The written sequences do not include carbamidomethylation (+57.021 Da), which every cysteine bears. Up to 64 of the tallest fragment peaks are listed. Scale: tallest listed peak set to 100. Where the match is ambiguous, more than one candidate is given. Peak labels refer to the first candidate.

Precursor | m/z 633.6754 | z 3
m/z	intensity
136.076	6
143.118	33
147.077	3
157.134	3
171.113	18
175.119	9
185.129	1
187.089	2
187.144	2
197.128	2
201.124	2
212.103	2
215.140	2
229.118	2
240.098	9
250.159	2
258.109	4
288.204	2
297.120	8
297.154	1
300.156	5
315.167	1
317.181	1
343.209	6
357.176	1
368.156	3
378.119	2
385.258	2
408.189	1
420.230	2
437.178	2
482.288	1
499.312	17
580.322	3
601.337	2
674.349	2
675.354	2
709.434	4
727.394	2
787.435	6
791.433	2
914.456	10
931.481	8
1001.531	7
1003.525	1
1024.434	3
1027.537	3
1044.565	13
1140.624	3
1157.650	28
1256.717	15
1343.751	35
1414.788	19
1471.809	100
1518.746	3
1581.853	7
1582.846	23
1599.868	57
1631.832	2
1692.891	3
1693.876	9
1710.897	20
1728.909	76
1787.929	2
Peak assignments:
- y1+ +R, 175.119
- y3+ +PA, 343.209
- y4+ +R, 499.312
- y4++, 250.159
- y8+, 931.481
- y9+ +I, 1044.565
- y10+ +L, 1157.650
- y11+ +V, 1256.717
- y12+ +S, 1343.751
- y13+ +A, 1414.788
- y14+ +G, 1471.809
- y15+ +Q, 1599.868
- y16+ +E, 1728.909
- b2+ +AV, 171.113
- b3+ +E, 300.156
- y4-NH3+, 482.288
- y9-NH3+, 1027.537
- y10-NH3+, 1140.624
- y15-H2O+, 1581.853
- y15-NH3+, 1582.846
- y15-H2O++, 791.433
- y16-H2O+, 1710.897
- a2+, 143.118
- internal IS, 201.124
- internal VE, 229.118
- internal EQ-H2O, 240.098
- internal EQ, 258.109
- internal GASV, 315.167
- internal VEQ, 357.176
Hits: {"AVEQGASVLISMVDRPAR": "confident"}
PTMs: none
Formula: C80H139N25O26S
Monoisotopic mass: 1898.0044 Da
Precursor mass error: -0.0 ppm
Matched intensity: 83%
Taxon: Enterobacter cloacae
Measured neutral mass: 1898.004 Da
Order not shown by the fragments: A1-V2, S11-D14, P16-A17

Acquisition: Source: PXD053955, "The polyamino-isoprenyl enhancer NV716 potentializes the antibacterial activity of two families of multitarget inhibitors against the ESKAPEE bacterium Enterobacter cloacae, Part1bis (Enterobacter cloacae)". The sample is from Enterobacter cloacae. Experimental condition: strain: ATCC 23355; material: cell lysate; extract: streptavidin enrichment of click-labelled proteins. Enzyme: trypsin. Run on Q Exactive Plus. Where isotope peaks gave a fragment's charge, it was converted to its singly charged m/z.